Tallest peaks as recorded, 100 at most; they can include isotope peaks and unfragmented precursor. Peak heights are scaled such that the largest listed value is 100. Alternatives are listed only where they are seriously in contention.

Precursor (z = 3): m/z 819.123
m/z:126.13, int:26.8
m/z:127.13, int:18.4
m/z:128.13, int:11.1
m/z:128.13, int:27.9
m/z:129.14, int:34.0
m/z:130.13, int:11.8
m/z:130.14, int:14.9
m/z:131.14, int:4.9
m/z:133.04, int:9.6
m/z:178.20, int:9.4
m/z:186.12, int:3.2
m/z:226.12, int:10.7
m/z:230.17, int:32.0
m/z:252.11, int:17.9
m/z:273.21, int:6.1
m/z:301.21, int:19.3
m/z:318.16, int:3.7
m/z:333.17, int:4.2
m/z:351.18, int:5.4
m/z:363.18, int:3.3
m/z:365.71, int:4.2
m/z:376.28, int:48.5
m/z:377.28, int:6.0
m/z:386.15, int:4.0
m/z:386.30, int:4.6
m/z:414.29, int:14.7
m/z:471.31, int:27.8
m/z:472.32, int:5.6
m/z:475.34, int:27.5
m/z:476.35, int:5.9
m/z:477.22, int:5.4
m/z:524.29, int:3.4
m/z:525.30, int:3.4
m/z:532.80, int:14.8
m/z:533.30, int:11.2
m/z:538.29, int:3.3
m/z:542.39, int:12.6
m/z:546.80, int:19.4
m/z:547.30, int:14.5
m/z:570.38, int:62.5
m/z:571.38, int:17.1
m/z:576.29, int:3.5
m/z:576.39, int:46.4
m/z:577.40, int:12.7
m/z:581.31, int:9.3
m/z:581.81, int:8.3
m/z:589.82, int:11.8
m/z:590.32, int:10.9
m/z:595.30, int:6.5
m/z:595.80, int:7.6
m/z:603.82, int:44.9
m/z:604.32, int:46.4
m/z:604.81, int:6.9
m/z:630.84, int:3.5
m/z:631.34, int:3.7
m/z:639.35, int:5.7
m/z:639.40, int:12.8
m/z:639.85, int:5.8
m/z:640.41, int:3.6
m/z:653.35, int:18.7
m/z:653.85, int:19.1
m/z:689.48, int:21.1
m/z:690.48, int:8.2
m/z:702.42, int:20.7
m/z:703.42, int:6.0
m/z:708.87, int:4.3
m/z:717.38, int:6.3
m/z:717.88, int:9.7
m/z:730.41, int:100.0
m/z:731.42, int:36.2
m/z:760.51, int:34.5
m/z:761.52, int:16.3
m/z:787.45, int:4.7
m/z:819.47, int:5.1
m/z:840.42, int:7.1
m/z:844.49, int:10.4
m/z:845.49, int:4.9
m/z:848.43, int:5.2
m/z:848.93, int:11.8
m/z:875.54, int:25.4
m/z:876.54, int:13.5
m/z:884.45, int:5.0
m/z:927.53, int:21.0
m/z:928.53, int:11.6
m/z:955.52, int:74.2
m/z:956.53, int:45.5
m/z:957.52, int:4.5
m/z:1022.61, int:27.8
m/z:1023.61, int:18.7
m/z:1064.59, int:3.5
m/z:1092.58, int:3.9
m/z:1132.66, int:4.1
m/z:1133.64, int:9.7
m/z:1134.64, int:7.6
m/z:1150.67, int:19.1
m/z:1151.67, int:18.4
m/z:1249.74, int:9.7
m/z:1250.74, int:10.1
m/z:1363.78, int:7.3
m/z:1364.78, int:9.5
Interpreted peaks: b5 = 730.41 | b7 = 955.52 | b4 = 570.38 | y1 = 376.28 | y3 = 576.39 | b9^2 isotope = 604.32 | b7 isotope = 956.53 | b9^2 = 603.82 | b5 isotope = 731.42 | y5 = 760.51 | reporter = 129.14 | cleaved tag = 230.17 | reporter = 128.13 | b3 = 471.31 | y7 = 1022.61 | y2 = 475.34 | reporter = 126.13 | y6 = 875.54 | y4 = 689.48 | a7 = 927.53 | a5 = 702.42 | b8^2 = 546.80 | b1 = 301.21 | y8 = 1150.67 | b10^2 isotope = 653.85 | b10^2 = 653.35 | y7 isotope = 1023.61 | reporter = 127.13 | y8 isotope = 1151.67 | internal HN = 252.11 | b4 isotope = 571.38 | y5 isotope = 761.52 | reporter = 130.14 | b2 = 414.29 | b8^2 isotope = 547.30 | y6 isotope = 876.54 | y3 isotope = 577.40 | a4 = 542.39 | reporter = 130.13 | a7 isotope = 928.53 | reporter = 128.13 | internal PQ = 226.12 | y9 isotope = 1250.74 | y8-NH3 = 1133.64 | y9 = 1249.74 | b11^2 isotope = 717.88 | immonium C(cam) = 133.04 | y10 isotope = 1364.78 | y4 isotope = 690.48 | b9-NH3^2 isotope = 595.80 | y8-NH3 isotope = 1134.64 | y10 = 1363.78 | b9^2 2nd isotope = 604.81 | b9-NH3^2 = 595.30 | b11^2 = 717.38 | a1 = 273.21 | y1 isotope = 377.28 | a5 isotope = 703.42 | y2 isotope = 476.35 | b3 isotope = 472.32 | internal HNV = 351.18 | internal PQHN = 477.22 | b13^2 = 848.43 | reporter = 131.14 | a2 = 386.30 | b7 2nd isotope = 957.52 | b11-NH3^2 = 708.87 | y8-H2O = 1132.66 | internal C(cam)PQ = 386.15 | b8 = 1092.58 | internal PQHNV = 576.29 | a8 = 1064.59 | internal PQH = 363.18 | b8-NH3^2 = 538.29
Proposed sequence: (tmt)-AIGVC(cam)PQHNVQFDALTVK(tmt)
Confidence: very high
Other contenders: none
PTMs: a TMT 6/10/11-plex tag on the N-terminus, carbamidomethylation on C5 and a TMT 6/10/11-plex tag on K18
Chemical formula: C104[13C]8H181N27[15N]2O30S
Calculated mass: 2454.3459 Da
Explained intensity: 88%
Protein's organism: Mus musculus
Observed mass: 2454.347 Da
Residues whose order the peaks leave open: P6-Q7

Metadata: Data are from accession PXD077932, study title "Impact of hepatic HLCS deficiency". Sample: Mus musculus. Conditions of this sample: run type: fraction series; material: liver; genotype: Hlcs floxed; time: 24 h fasted; tmt mix: eGFP-injected control and iCre-injected Hlcs liver knockout; fraction: 9. The digesting enzyme was trypsin. Precursors were fragmented using HCD; instrument: Orbitrap Fusion Lumos.